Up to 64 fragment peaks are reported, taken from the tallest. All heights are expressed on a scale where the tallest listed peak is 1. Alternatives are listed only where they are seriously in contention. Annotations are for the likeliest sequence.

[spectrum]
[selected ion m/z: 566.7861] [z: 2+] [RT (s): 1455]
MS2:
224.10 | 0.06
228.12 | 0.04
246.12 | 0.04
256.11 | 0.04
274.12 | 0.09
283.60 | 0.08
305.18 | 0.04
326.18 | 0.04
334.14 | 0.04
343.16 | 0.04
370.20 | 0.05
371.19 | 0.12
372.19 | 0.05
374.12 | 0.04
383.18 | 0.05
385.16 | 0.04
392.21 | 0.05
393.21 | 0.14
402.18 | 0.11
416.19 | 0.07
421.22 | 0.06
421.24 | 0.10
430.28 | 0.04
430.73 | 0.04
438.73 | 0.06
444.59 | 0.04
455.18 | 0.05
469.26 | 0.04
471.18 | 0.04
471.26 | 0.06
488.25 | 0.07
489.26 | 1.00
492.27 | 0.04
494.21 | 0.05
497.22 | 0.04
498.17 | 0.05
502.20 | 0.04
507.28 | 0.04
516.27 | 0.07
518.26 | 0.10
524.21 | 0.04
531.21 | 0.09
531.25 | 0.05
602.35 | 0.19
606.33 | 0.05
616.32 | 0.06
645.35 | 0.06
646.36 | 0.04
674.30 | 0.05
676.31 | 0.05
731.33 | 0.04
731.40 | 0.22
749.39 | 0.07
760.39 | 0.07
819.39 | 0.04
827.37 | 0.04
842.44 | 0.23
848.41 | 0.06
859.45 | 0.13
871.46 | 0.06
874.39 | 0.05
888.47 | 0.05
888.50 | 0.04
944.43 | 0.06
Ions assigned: {"y3 +GTK": 305.18, "y4 +S": 392.21, "y5 +P": 489.26, "y6 +I": 602.35, "y7 +E": 731.40, "y8 +Q": 859.45, "b3 +C(cam)LQ": 402.18, "b4 +E": 531.21, "y5-H2O": 471.26, "y8-NH3": 842.44, "y8-H2O 2+": 421.22, "b2-H2O": 256.11, "b3-NH3": 385.16, "a2": 246.12, "int. PSGT": 343.16, "int. LQE": 371.19}
Best match: C(cam)LQEIPSGTK [firm]
PTMs: carbamidomethylation on C1
Calculated mass: 1131.5594 Da
Mass error: -1.6 ppm
Bonds covered: 6 of 9
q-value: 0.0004
Residues whose order the peaks leave open: C1-L2, G8-K10

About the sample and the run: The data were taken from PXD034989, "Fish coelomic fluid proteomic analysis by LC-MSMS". Enzyme used for proteolysis: trypsin. MS used: timsTOF Pro.